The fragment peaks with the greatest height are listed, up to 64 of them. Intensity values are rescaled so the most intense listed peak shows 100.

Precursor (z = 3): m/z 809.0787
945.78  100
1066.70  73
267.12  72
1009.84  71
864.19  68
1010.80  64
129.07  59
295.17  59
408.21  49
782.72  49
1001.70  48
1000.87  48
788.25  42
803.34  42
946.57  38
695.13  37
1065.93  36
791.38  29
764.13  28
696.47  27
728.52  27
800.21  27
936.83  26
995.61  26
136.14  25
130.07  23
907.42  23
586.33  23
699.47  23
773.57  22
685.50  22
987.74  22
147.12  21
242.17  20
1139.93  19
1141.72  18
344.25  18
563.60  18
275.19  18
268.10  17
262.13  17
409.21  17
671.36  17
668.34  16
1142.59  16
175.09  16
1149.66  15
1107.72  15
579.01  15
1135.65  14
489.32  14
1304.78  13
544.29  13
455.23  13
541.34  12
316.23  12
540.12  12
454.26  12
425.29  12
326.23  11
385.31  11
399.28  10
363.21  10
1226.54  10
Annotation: 129.07: y(1)-H2O | 136.14: immonium Y | 147.12: y(1) | 267.12: a(2) | 275.19: y(2) | 295.17: b(2) | 408.21: b(3) | 409.21: b(3) 13C | 454.26: y(7)++ | 489.32: y(4) | 540.12: y(9)++ | 671.36: a(5) | 699.47: b(5) | 773.57: y(13)-H2O++ | 782.72: y(13)++ | 803.34: p-H2O+++ | 864.19: y(14)++ | 907.42: y(7) | 945.78: y(15)++ | 1009.84: y(16)++ | 1065.93: y(17)++ | 1139.93: y(18)++ or b(18)++
Proposed sequence: M(ox)FLQYYLNEQGDRVYTLKK - 0.99
Modifications: oxidation on M1 | Formula: C111H169N27O32S | Monoisotopic mass: 2424.2148 Da | Error: -0.2 ppm | From protein: H/ACA ribonucleoprotein complex subunit 3 (NOP10, Q9NPE3) | Residues: 1-19 | Measured neutral mass: 2424.214 Da | Order not shown by the fragments: M1-F2, L7-Q10, G11-D12, R13-Y15, T16-L17

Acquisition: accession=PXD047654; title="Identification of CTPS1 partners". The specimen is from Homo sapiens. The study asks which proteins associate with the CTP synthetase CTPS1. GFP-tagged CTPS1 or GFP alone was stably expressed in CTPS1-knockout HEK293T cells and pulled down with anti-GFP beads for interactor identification by LC-MS/MS, with four independent samples per bait. The sample: strain: HEK293T; material: cells; extract: GFP-Trap immunoprecipitate, on-bead tryptic digest. The proteins had been digested by trypsin. Fragmentation by HCD; spectra measured on Orbitrap Fusion. Expect fragment mass errors of up to 0.5 m/z.